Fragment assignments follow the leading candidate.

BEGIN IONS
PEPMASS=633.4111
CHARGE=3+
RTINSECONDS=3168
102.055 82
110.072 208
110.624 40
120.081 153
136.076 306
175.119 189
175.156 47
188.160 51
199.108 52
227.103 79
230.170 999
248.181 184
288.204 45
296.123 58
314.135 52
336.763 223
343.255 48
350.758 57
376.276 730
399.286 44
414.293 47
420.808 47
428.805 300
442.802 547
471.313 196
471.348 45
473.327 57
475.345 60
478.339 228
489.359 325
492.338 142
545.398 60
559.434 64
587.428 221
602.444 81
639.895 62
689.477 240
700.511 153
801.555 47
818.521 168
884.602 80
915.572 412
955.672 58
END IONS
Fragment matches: 230.170 whole tag; 376.276 y1; 442.802 b4 2+; 915.572 y6; 489.359 y2; 689.477 y4; 587.428 b1; 818.521 y5; 700.511 b2; 492.338 b5 2+; 102.055 imm E; 602.444 y3; 884.602 b4; 227.103 PE internal; 559.434 a1; 639.895 b8-H2O 2+; 296.123 PES-H2O internal; 350.758 b2 2+; 199.108 PE-CO internal; 314.135 PES internal; 471.348 y2-H2O; 399.286 b3 2+
Candidates:
#1 [TMT6plex]-K[TMT6plex]IPSVPESLLK[TMT6plex]	99%
Molecular formula: C80[13C]12H159N16[15N]3O22; Error: -5.6 ppm; Intensity explained: 64%; Bonds covered: 10 of 10; Protein: Large ribosomal subunit protein uL30 (rpl7, Q6Q417); Species: Danio rerio; Neutral mass: 1897.211 Da

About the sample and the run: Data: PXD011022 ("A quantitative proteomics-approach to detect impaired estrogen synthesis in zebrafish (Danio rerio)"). The origin of the sample is Danio rerio. The sample: material: testis; time: 21 days exposure. Proteins were digested with trypsin. Acquired on Q Exactive.